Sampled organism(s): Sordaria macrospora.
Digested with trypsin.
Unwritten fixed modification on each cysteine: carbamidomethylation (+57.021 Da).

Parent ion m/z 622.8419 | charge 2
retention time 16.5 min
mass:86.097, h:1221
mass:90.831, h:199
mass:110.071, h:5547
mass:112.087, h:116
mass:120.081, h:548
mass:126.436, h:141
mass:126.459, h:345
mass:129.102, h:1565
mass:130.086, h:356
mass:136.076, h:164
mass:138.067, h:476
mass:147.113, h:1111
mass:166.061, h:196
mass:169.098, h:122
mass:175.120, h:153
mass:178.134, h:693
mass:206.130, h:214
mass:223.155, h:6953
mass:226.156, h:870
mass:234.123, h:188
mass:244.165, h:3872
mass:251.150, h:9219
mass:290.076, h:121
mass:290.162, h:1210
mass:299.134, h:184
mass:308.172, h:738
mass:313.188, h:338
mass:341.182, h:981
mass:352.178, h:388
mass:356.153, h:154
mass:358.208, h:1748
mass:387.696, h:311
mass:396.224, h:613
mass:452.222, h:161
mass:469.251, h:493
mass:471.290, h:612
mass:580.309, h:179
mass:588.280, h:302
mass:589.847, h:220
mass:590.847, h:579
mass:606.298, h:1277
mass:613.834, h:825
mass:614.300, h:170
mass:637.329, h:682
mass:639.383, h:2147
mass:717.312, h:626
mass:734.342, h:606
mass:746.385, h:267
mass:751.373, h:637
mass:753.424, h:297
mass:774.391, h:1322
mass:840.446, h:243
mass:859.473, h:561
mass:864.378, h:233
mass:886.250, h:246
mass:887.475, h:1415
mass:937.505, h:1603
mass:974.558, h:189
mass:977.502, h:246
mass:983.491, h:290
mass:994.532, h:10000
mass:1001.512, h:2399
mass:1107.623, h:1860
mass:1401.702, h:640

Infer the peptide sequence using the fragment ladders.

With a charge of 2+, the precursor at m/z 622.8419 amounts to 1243.669 Da as a neutral molecule.

Stepping through the y ions from the C-terminus, beginning from water plus a proton (19.018):
y1 147.113: +128.095 = K
y2 244.165: +97.052 = P
y3 358.208: +114.043 = N
y4 471.290: +113.082 = L/I
y6 639.383: +168.093 = a mass that would fit A + P
y7 753.424: +114.041 = N
y8 840.446: +87.022 = S
y9 937.505: +97.059 = P
y10 994.532: +57.027 = G
y11 1107.623: +113.091 = L/I
Between the last y ion and the whole peptide (MH+): 137.05 = H

b ladder, read from the N-terminal end, beginning with a proton (1.007):
b2 251.150: +250.143 = a mass that would fit H + L/I
b3 308.172: +57.022 = G
b 606.298: +298.126 = an open gap
b 774.391: +168.093 = a mass that would fit A + P
b 887.475: +113.084 = L/I
b 1001.512: +114.037 = N
Interval from the last b ion to the full peptide (MH+ less H2O): 225.15 = a mass that would fit K + P

That gives HLGPSN[168.093]LNPK; these steps do not settle the rest. L stands for leucine or isoleucine, which have the same mass.

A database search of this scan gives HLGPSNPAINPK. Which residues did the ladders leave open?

- PA: calculated 168.090, observed 168.093
Total: 1243.667 Da calculated, 1243.669 Da from the precursor.

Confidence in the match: confident
What each peak is:
immonium L/I: 86.097
immonium H: 110.071
y1-H2O: 129.102
y1-NH3: 130.086
y1: 147.113
int PA: 169.098
a2: 223.155
y2-H2O: 226.156
y2: 244.165
b2: 251.150
b3-H2O: 290.162
int PSN: 299.134
b3: 308.172
y3-NH3: 341.182
b7^2: 352.178
int GPSN: 356.153
y3: 358.208
b8^2: 387.696
int NPAI: 396.224
y9^2: 469.251
y4: 471.290
int PSNPAI: 580.309
b6-H2O: 588.280
b6: 606.298
precursor-H2O^2: 613.834
y6: 639.383
y7: 753.424
b8: 774.391
y8: 840.446
a9: 859.473
b9: 887.475
y9: 937.505
y10-NH3: 977.502
b10-H2O: 983.491
y10: 994.532
b10: 1001.512
y11: 1107.623